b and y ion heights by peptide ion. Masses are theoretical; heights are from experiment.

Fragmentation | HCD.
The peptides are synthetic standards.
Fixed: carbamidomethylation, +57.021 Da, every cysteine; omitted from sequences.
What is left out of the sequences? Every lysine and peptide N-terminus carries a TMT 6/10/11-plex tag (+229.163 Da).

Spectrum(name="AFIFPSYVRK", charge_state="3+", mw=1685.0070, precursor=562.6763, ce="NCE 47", mz_values=[1238.746,1125.662,978.593,892.513,794.509,708.428,693.411,631.445,619.877,563.335,561.360,532.377,489.800,448.276,397.758,376.276,316.226,301.207,266.692], intensity_values=[2,8,19,4,1,25,2,2,2,8,62,3,11,100,3,51,3,85,2], label=["y8","y7","y6","b6","y4","b4","y9++","y3","y8++","y7++","b3","y2","y6++","b2","y4++","y1","y3++","b1","y2++"])

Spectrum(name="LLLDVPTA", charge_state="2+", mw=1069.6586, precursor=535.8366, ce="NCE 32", mz_values=[783.518,684.449,569.422,456.338,343.254,288.155,191.103], intensity_values=[65,100,5,7,4,47,7], label=["b5","b4","b3","b2","b1","y3","y2"])

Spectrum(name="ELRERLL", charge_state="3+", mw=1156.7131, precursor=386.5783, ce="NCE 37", mz_values=[757.441,628.398,530.330,472.297,457.274,401.287,400.261,379.224,359.213,343.719,314.703,245.186,132.102], intensity_values=[5,1,29,15,5,14,47,12,100,75,19,5,18], label=["b4","b3","y4","b2","b5++","y3","y6++","b4++","b1","y5++","b3++","y2","y1"])

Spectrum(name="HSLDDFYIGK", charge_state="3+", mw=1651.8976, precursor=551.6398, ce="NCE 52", mz_values=[797.399,709.445,682.372,567.345,546.381,454.261,433.297,399.203,376.276,367.229,341.690,227.634,184.118], intensity_values=[40,3,20,6,25,49,100,8,20,55,16,10,10], label=["b5","y4","b4","b3","y3","b2","y2","b5++","y1","b1","b4++","b2++","b1++"])

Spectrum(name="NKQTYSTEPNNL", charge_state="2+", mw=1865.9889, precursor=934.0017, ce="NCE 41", mz_values=[1281.720,1180.673,1093.641,930.577,829.530,811.433,754.411,705.885,701.471,641.364,590.840,457.241,360.188,344.213,246.145,132.102], intensity_values=[10,22,27,33,45,6,9,69,39,59,100,36,12,35,14,4], label=["b7","b6","b5","b4","b3","b10++","b9++","b8++","b2","b7++","b6++","y4","y3","b1","y2","y1"])

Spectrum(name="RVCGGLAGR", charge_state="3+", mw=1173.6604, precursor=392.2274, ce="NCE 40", mz_values=[789.404,759.413,690.335,530.305,500.782,485.340,473.283,472.271,436.752,416.262,380.210,303.178,232.140,193.639,175.119], intensity_values=[4,4,6,16,4,5,10,9,13,10,13,23,11,5,100], label=["y8","b5","y7","y6","b8++","b2","y5","b7++","b6++","y4","b5++","y3","y2","b1++","y1"])

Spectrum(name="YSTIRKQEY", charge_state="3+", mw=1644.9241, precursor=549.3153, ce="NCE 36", mz_values=[850.498,796.440,694.397,627.356,604.382,583.840,581.313,533.316,480.266,476.774,425.753,393.234,182.081], intensity_values=[9,26,22,48,4,13,100,9,30,4,13,17,26], label=["b5","y4","b4","y8++","b6++","y7++","b3","y6++","b2","y5++","b5++","b1","y1"])

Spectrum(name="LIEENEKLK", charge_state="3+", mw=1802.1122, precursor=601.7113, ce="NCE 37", mz_values=[1347.788,1218.746,1089.703,957.509,846.618,828.466,730.940,714.424,674.398,657.887,609.877,585.381,545.355,489.360,488.334,456.338,423.812,376.276,343.254], intensity_values=[7,5,7,24,10,18,100,57,57,38,42,39,40,46,16,41,44,61,93], label=["y7","y6","y5","b6","y3","b5","y8++","b4","y7++","b7++","y6++","b3","y5++","y2","y4++","b2","y3++","y1","b1"])

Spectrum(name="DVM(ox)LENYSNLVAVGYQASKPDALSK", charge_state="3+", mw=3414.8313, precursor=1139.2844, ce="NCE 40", mz_values=[1374.836,1311.609,1303.799,1216.767,1197.566,1110.534,947.471,947.046,911.527,861.993,859.509,833.428,704.385,687.922,652.403,647.429,608.887,591.301,576.392,463.308,444.266,376.276,345.197], intensity_values=[13,12,14,13,6,14,33,11,11,17,100,20,14,10,7,57,8,35,10,33,44,42,58], label=["y9","b9","y8","y7","b8","b7","b6","y14++","y13++","y12++","y6","b5","b4","y9++","y8++","y4","y7++","b3","y3","y2","b2","y1","b1"])

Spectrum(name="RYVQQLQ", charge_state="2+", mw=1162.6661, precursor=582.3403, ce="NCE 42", mz_values=[904.520,776.462,648.403,509.306,452.764,388.734,386.271,260.160,147.076], intensity_values=[41,59,16,14,100,65,19,19,78], label=["b5","b4","b3","b6++","b5++","b4++","b1","y2","y1"])

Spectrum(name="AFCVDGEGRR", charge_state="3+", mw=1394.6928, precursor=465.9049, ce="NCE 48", mz_values=[822.402,707.375,611.298,608.306,574.306,474.719,448.276,388.242,331.220,301.207,287.656,259.146,194.624,175.119], intensity_values=[2,1,2,15,3,1,55,4,1,100,39,4,28,74], label=["b5","b4","b9++","b3","y5","y8++","b2","y3","y2","b1","y5++","y4++","y3++","y1"])

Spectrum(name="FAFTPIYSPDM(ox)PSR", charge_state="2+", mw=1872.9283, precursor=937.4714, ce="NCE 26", mz_values=[1699.824,1515.739,1497.704,1426.667,1368.704,1279.599,1178.551,1156.624,1081.498,1069.592,968.414,906.529,805.351,718.319,696.392,595.344,506.239,448.276,377.239,359.204,175.119], intensity_values=[1,5,13,13,54,15,49,17,2,17,8,21,11,8,100,52,90,44,43,18,9], label=["b13","b11","y13","y12","b10","y11","y10","b8","y9","b7","y8","b6","y7","y6","b4","b3","y4","b2","b1","y3","y1"])

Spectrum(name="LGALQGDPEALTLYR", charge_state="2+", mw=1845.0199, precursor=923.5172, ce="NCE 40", mz_values=[1503.780,1375.722,1294.720,1262.638,1181.636,1134.579,1110.599,962.531,884.504,865.478,769.477,736.435,712.456,665.398,584.397,552.314,471.313,451.266,400.276,343.254,338.182,175.119], intensity_values=[3,2,1,2,4,3,5,100,44,1,5,16,11,3,17,4,33,4,21,17,5,21], label=["y14","y12","b11","y11","b10","y10","b9","y8","b7","y7","b6","y6","b5","y5","b4","y4","b3","y3","b2","b1","y2","y1"])